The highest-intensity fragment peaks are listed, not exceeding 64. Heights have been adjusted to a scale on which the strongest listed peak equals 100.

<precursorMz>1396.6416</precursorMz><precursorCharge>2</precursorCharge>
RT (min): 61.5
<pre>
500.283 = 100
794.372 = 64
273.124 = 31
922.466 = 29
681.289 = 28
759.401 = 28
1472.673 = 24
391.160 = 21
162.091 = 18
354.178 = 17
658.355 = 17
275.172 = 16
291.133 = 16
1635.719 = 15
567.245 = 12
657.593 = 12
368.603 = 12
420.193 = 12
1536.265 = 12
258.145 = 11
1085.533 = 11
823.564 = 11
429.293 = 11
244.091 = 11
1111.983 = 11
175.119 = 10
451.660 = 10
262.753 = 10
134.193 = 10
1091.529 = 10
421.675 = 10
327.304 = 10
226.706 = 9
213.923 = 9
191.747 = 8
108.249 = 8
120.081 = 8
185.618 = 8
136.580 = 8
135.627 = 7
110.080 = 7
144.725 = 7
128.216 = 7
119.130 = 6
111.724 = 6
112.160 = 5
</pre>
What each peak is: 275.17 [y2 +QK] | 500.28 [y4 +PQ] | 658.36 [y6 +GT] | 759.40 [y7 +T] | 922.47 [y8 +Y] | 1085.53 [y9 +Y] | 1472.67 [y13] | 1635.72 [y14 +Y] | 291.13 [b2 +(ac)-FT] | 567.25 [b4 +FE] | 681.29 [b5 +N] | 794.37 [b6 +L] | 258.15 [y2-17] | 273.12 [b2-18] | 420.19 [b3-18] | 162.09 [a1] | 244.09 [internal EN] | 354.18 [internal PQQ] | 391.16 [internal FEN] | 120.08 [immonium F]
Rank 1: (ac)-FTFENLYSLYGDNTYYTGTPQQK 90%
Modified residues: acetylation on the N-terminus
Monoisotopic mass: 2791.2653 Da
Matched intensity: 68%
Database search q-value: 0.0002
Species: Prevotella intermedia

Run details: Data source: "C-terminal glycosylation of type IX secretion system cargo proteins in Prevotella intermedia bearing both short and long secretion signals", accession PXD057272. Derived from Prevotella intermedia ATCC 25611 = DSM 20706. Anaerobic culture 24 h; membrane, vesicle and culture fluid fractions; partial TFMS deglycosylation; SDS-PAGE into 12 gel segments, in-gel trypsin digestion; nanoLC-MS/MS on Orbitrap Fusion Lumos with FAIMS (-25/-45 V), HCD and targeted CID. The digestion used trypsin. Mass spectrometer: Orbitrap Fusion Lumos.